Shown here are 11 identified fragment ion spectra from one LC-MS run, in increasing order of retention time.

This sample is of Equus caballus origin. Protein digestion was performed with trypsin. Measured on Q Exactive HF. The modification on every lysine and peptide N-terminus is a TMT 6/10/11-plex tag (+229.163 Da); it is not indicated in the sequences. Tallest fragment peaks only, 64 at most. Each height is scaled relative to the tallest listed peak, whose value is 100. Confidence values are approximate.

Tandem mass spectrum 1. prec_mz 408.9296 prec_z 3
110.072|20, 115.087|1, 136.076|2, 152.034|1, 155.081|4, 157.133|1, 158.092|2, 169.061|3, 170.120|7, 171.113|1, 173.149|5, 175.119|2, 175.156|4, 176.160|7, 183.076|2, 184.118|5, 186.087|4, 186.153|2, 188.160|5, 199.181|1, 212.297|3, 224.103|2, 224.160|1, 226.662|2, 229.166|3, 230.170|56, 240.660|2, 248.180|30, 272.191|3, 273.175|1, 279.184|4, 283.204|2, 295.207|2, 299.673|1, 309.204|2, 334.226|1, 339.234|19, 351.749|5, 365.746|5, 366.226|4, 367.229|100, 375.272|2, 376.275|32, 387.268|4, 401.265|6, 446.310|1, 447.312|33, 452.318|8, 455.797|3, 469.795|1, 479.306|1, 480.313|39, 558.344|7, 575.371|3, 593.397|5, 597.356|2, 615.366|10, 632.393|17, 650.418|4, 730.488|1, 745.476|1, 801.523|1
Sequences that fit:
1. HILGQAK (confidence 0.99)
Precursor mass error: -7.0 ppm
Precursor neutral mass: 1223.767 Da
Peak labels: imm H 110.072 | internal GQ-CO 158.092 | internal LG 171.113 | b1^2 184.118 | internal GQ 186.087 | y2^2 224.160 | whole tag 230.170 | b2^2 240.660 | a1 339.234 | b1 367.229 | y1 376.275 | y2 447.312 | a2 452.318 | b2 480.313 | y3-NH3 558.344 | y3 575.371 | b3 593.397 | y4-NH3 615.366 | y4 632.393 | b4 650.418 | y5 745.476

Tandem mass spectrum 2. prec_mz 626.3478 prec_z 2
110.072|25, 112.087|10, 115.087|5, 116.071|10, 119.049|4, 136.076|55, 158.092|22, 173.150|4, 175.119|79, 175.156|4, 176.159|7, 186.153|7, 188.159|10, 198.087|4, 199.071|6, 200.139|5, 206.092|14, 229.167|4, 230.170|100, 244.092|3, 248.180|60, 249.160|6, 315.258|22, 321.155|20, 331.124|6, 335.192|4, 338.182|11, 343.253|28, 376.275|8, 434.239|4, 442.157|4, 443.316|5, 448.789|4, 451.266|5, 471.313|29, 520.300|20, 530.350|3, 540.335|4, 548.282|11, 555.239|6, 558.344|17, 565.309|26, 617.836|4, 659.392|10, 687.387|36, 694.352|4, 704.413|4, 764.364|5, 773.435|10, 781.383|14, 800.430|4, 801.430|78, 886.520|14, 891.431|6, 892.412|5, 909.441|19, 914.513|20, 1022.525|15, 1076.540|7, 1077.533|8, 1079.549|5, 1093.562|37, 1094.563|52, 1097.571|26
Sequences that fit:
1. LQSENLYR (confidence 0.99)
Precursor mass error: -0.9 ppm
Precursor neutral mass: 1250.681 Da
Peak labels: imm R-NH3 112.087 | imm Y 136.076 | y1-NH3 158.092 | y1 175.119 | whole tag 230.170 | internal EN 244.092 | a1 315.258 | y2-NH3 321.155 | internal SEN 331.124 | y2 338.182 | b1 343.253 | y3-NH3 434.239 | a2 443.316 | y3 451.266 | b2 471.313 | a3 530.350 | b3-H2O 540.335 | y4-NH3 548.282 | b3 558.344 | y4 565.309 | parent-NH3^2 617.836 | a4 659.392 | b4 687.387 | y5 694.352 | y6-NH3 764.364 | a5 773.435 | y6 781.383 | b5 801.430 | a6 886.520 | y7-H2O 891.431 | y7-NH3 892.412 | y7 909.441 | b6 914.513

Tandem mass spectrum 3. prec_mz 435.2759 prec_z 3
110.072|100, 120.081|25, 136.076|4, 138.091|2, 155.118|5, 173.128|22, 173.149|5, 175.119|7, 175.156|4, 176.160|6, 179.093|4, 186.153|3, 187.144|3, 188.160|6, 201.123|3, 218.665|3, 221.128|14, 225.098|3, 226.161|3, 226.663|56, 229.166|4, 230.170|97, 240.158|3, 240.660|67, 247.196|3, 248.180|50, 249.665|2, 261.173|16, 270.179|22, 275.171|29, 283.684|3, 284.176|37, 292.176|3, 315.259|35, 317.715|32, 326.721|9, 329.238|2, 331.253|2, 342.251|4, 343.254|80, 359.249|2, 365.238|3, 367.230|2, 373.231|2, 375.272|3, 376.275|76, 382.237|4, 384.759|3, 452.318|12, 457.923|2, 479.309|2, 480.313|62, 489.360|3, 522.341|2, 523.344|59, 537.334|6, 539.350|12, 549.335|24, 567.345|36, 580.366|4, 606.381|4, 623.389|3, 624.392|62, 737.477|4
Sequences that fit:
1. IHSITFK (confidence 0.99)
Precursor mass error: -0.5 ppm
Precursor neutral mass: 1302.806 Da
Peak labels: imm H 110.072 | imm F 120.081 | internal SI-CO 173.128 | internal SI 201.123 | internal HS 225.098 | whole tag 230.170 | b2^2 240.660 | b3-H2O^2 275.171 | b3^2 284.176 | a1 315.259 | b1 343.254 | y1-NH3 359.249 | y1 376.275 | b5-H2O^2 382.237 | a2 452.318 | b2 480.313 | y2 523.344 | a3 539.350 | b3-H2O 549.335 | b3 567.345 | y3-H2O 606.381 | y3 624.392 | y4 737.477

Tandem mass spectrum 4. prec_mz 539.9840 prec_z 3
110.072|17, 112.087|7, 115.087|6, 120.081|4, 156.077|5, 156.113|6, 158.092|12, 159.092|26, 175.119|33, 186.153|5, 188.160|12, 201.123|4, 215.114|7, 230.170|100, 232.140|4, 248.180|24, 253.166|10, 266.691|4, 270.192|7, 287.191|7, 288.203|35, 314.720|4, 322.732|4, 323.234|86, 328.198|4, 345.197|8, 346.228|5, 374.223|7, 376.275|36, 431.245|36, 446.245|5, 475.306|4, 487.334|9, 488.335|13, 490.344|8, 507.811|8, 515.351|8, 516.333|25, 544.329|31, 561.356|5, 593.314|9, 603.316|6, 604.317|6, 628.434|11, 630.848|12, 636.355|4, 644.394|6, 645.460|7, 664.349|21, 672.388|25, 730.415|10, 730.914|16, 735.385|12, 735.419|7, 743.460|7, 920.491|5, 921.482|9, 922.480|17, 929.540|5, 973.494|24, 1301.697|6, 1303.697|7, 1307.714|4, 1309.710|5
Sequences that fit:
1. GSGIQWDLRK (confidence 0.99)
Precursor mass error: -6.3 ppm
Precursor neutral mass: 1616.930 Da
Peak labels: imm R-NH3 112.087 | imm W 159.092 | whole tag 230.170 | y2^2 266.691 | b1 287.191 | y3-NH3^2 314.720 | y3^2 323.234 | a2 346.228 | b2 374.223 | y1 376.275 | b3 431.245 | y2-NH3 515.351 | a4 516.333 | b4 544.329 | y3-NH3 628.434 | a5 644.394 | y3 645.460 | b5 672.388 | y4-NH3 743.460 | y5-NH3 929.540 | b7 973.494
Probably mixed in: DTFAALGR [z=2] - y1 175.119 | y2 232.140 | b2 446.245 | b3 593.314 | b4 664.349 | b5 735.385 | y7 735.419

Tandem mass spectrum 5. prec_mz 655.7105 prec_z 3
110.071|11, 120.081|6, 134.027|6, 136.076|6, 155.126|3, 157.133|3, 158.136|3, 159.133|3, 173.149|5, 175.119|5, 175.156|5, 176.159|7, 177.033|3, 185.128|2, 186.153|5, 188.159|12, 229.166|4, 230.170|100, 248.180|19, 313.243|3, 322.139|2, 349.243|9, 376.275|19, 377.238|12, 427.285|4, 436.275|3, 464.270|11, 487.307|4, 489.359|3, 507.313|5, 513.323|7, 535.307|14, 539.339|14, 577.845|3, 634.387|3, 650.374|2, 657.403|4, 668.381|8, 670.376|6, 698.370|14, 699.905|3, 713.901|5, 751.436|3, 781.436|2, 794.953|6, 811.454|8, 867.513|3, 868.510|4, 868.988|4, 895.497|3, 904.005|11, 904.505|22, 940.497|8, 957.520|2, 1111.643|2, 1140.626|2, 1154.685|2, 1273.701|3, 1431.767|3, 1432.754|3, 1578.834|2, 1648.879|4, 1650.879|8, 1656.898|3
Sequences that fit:
1. FSAYLEKEYK (confidence 0.99)
Precursor mass error: -6.6 ppm
Precursor neutral mass: 1964.110 Da
Peak labels: imm F 120.081 | imm Y 136.076 | whole tag 230.170 | internal SAY 322.139 | a1 349.243 | y1 376.275 | b1 377.238 | a2 436.275 | b2 464.270 | a3 507.313 | y4^2 513.323 | b3 535.307 | y2 539.339 | y5^2 577.845 | y6^2 634.387 | y3-H2O 650.374 | y3 668.381 | a4 670.376 | b4 698.370 | b8^2 713.901 | y8^2 751.436 | y9^2 794.953 | b5 811.454 | b6 940.497 | y5 1154.685

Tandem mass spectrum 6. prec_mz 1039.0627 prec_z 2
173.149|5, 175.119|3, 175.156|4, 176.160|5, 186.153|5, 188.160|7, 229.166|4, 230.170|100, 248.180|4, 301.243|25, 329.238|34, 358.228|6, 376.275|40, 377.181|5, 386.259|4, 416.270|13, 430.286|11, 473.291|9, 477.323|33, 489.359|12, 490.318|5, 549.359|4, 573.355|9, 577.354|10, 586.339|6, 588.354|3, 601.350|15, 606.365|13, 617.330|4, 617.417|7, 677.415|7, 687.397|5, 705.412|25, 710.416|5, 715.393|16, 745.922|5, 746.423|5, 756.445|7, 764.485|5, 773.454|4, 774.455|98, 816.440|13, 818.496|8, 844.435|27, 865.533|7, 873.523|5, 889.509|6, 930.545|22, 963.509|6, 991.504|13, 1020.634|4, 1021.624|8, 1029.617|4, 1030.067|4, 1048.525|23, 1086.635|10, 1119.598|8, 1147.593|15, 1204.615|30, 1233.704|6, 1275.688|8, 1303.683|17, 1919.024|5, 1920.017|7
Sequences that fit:
1. VSGQNEFGVGVPAETK (confidence 0.99)
Precursor mass error: -7.2 ppm
Precursor neutral mass: 2076.111 Da
Peak labels: whole tag 230.170 | a1 301.243 | b1 329.238 | y1 376.275 | b2 416.270 | b3 473.291 | y2 477.323 | a4 573.355 | y3-H2O 588.354 | b4 601.350 | y3 606.365 | a5 687.397 | b5 715.393 | y5-H2O 756.445 | y5 774.455 | a6 816.440 | b6 844.435 | y6 873.523 | y7 930.545 | a7 963.509 | b7 991.504 | y8 1029.617 | parent-H2O^2 1030.067 | b8 1048.525 | y9 1086.635 | a9 1119.598 | b9 1147.593 | b10 1204.615 | y10 1233.704 | a11 1275.688 | b11 1303.683

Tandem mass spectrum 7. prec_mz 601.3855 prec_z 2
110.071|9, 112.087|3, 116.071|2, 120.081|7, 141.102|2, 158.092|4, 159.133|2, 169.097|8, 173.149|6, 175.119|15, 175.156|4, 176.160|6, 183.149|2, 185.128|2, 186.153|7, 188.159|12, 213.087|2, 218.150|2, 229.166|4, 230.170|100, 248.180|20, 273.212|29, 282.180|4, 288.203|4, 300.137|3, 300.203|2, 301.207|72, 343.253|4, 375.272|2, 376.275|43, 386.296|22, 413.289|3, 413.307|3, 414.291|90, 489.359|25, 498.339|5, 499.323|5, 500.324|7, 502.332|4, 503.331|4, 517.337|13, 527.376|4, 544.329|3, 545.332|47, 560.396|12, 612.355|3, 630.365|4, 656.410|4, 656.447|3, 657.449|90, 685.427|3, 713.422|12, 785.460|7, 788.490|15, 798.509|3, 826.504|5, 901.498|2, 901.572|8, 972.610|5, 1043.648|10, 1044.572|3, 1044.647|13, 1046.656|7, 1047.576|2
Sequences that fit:
1. ALMPALK (confidence 0.99)
Precursor mass error: -8.8 ppm
Precursor neutral mass: 1200.756 Da
Peak labels: internal PA-CO 141.102 | internal PA 169.097 | internal AL 185.128 | whole tag 230.170 | a1 273.212 | internal PAL 282.180 | internal MPA 300.137 | b1 301.207 | y1 376.275 | a2 386.296 | b2 414.291 | y2 489.359 | a3 517.337 | b3 545.332 | y3 560.396 | y4 657.449 | a5 685.427 | b5 713.422 | y5 788.490 | a6 798.509 | b6 826.504 | y6 901.572

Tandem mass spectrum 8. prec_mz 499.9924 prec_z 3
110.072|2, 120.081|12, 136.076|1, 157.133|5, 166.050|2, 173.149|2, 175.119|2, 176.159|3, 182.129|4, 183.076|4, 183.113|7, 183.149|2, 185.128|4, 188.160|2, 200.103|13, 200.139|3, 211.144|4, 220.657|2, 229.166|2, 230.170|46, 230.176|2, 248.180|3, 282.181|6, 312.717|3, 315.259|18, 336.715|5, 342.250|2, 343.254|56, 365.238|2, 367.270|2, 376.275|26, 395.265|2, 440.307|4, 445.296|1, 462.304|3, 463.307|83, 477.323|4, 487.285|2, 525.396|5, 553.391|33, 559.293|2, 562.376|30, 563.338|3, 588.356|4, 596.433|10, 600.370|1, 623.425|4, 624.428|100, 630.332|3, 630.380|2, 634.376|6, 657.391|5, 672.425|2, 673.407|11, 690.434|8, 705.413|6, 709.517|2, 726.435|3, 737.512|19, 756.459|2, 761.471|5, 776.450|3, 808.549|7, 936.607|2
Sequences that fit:
1. IPLAIAQVSK (confidence 0.99)
Precursor mass error: -9.5 ppm
Precursor neutral mass: 1496.955 Da
Peak labels: internal LA-CO 157.133 | internal PL-CO 183.149 | internal LA 185.128 | internal AQ 200.103 | internal PL 211.144 | whole tag 230.170 | internal PLA 282.181 | a1 315.259 | y4-H2O^2 336.715 | b1 343.254 | y1 376.275 | internal PLAI 395.265 | b2 440.307 | y2-H2O 445.296 | y2 463.307 | a3 525.396 | b3 553.391 | y3 562.376 | a4 596.433 | b4 624.428 | y4-H2O 672.425 | y4-NH3 673.407 | y4 690.434 | a5 709.517 | b5 737.512 | y5 761.471 | b6 808.549 | b7 936.607

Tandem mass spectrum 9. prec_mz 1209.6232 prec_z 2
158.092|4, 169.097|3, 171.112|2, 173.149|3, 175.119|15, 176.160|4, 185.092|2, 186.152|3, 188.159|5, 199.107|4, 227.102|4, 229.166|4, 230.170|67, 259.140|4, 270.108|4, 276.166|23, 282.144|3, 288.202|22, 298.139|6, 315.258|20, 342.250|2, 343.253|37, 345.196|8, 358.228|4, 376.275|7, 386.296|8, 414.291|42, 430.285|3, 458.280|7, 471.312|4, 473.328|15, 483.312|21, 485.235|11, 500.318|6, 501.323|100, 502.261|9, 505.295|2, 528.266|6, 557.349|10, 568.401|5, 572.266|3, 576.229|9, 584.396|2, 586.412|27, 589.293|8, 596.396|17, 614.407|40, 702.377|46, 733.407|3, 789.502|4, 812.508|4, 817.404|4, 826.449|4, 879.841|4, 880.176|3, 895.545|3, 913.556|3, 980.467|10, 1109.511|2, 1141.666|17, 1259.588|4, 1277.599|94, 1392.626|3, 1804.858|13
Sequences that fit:
1. LASLPTTLDPAEYDISPETR (confidence 0.99)
Precursor mass error: -8.7 ppm
Precursor neutral mass: 2417.232 Da
Peak labels: y1-NH3 158.092 | internal PA 169.097 | internal PT-CO 171.112 | y1 175.119 | internal SP 185.092 | internal PT 199.107 | internal PE 227.102 | whole tag 230.170 | y2-NH3 259.140 | y2 276.166 | internal PAE 298.139 | a1 315.258 | b1 343.253 | a2 386.296 | b2 414.291 | a3 473.328 | b3-H2O 483.312 | y4-NH3 485.235 | b3 501.323 | y4 502.261 | internal PTTLD 528.266 | y5-NH3 572.266 | internal PAEYD 576.229 | a4 586.412 | y5 589.293 | b4-H2O 596.396 | b4 614.407 | y6 702.377 | b6 812.508 | y7 817.404 | b7-H2O 895.545 | b7 913.556 | y8 980.467 | y9 1109.511 | b9 1141.666 | y11-H2O 1259.588 | y11 1277.599 | y12 1392.626 | y16 1804.858

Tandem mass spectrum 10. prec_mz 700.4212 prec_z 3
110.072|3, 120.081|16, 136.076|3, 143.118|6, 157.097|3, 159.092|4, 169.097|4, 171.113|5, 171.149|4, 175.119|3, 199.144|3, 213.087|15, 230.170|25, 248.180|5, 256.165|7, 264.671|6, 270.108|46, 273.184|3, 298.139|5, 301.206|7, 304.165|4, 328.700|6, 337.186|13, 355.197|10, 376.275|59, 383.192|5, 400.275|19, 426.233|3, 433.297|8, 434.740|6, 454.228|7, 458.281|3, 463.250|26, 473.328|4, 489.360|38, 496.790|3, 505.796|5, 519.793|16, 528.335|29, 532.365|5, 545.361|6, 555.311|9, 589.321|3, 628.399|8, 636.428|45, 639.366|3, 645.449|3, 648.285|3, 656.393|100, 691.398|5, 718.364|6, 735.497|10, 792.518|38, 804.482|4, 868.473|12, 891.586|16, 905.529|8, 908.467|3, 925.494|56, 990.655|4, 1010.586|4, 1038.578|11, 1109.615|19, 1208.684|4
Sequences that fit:
1. AVQQPDGLAVVGVFLK (confidence 0.99)
Precursor mass error: -6.6 ppm
Precursor neutral mass: 2098.242 Da
Peak labels: imm F 120.081 | internal GL-CO 143.118 | internal VG 157.097 | internal GL 171.113 | internal VV-CO 171.149 | internal VV 199.144 | internal PD 213.087 | whole tag 230.170 | internal VVG 256.165 | internal PDG 270.108 | b1 301.206 | internal GVF 304.165 | y1 376.275 | internal PDGL 383.192 | b2 400.275 | internal PDGLA 454.228 | y2 489.360 | b3 528.335 | a4 628.399 | y3 636.428 | b4-NH3 639.366 | b4 656.393 | y4 735.497 | y5 792.518 | b6 868.473 | y6 891.586 | b7-NH3 908.467 | b7 925.494 | y7 990.655 | a8 1010.586 | b8 1038.578 | b9 1109.615 | b10 1208.684

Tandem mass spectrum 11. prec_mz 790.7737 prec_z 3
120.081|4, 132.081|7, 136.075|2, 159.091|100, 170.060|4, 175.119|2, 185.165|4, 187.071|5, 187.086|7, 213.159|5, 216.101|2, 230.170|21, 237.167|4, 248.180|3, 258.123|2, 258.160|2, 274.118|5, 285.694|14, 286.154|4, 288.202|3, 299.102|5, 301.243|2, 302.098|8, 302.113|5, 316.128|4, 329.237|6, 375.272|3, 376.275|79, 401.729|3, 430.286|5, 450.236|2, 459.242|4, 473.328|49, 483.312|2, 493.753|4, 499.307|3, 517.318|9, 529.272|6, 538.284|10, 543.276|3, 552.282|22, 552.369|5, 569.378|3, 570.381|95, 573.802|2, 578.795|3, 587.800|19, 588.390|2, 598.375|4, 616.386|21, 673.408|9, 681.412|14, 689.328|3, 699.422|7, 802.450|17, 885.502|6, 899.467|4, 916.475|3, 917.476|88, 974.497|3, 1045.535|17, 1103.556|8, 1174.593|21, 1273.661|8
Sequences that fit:
1. VTSVGEDWAVLVWEPPK (confidence 0.99)
Precursor mass error: -1.9 ppm
Precursor neutral mass: 2369.299 Da
Peak labels: imm W 159.091 | internal VL-CO 185.165 | internal GE 187.071 | internal VL 213.159 | whole tag 230.170 | y2^2 237.167 | internal WA 258.123 | internal VW-CO 258.160 | internal DW-CO 274.118 | y3^2 285.694 | internal VW 286.154 | a1 301.243 | internal GED 302.098 | internal DW 302.113 | internal WE 316.128 | b1 329.237 | y1 376.275 | b2 430.286 | y2 473.328 | b3-H2O 499.307 | b3 517.318 | y3-H2O 552.369 | y3 570.381 | a4 588.390 | b4-H2O 598.375 | b4 616.386 | b5 673.408 | y4-H2O 681.412 | y4 699.422 | b6 802.450 | y5 885.502 | b7-H2O 899.467 | b7 917.476 | b8 1103.556 | b9 1174.593 | b10 1273.661